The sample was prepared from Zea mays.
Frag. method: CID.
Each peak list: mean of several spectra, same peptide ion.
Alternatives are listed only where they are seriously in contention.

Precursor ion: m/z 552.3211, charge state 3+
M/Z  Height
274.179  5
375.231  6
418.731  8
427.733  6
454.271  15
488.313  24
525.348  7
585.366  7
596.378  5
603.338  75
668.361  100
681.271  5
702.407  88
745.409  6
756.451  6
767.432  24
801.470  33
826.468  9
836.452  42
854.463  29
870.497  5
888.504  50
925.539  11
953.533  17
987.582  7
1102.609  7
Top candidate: RVPTVDVSVVDLTVR (99%)
PTMs: none; Matched intensity: 94%; Bonds covered: 10 of 14
Interpreted peaks:
| m/z | ion |
|---|---|
| 274.179 | y(2) |
| 375.231 | y(3) |
| 418.731 | b(8)-H2O(2+) |
| 427.733 | b(8)(2+) |
| 454.271 | b(4) |
| 488.313 | y(4) |
| 603.338 | y(5) |
| 668.361 | b(6) |
| 702.407 | y(6) |
| 767.432 | b(7) |
| 801.470 | y(7) |
| 826.468 | a(8) |
| 836.452 | b(8)-H2O |
| 854.463 | b(8) |
| 870.497 | y(8)-H2O |
| 888.504 | y(8) |
| 925.539 | a(9) |
| 953.533 | b(9) |
| 987.582 | y(9) |
| 1102.609 | y(10) |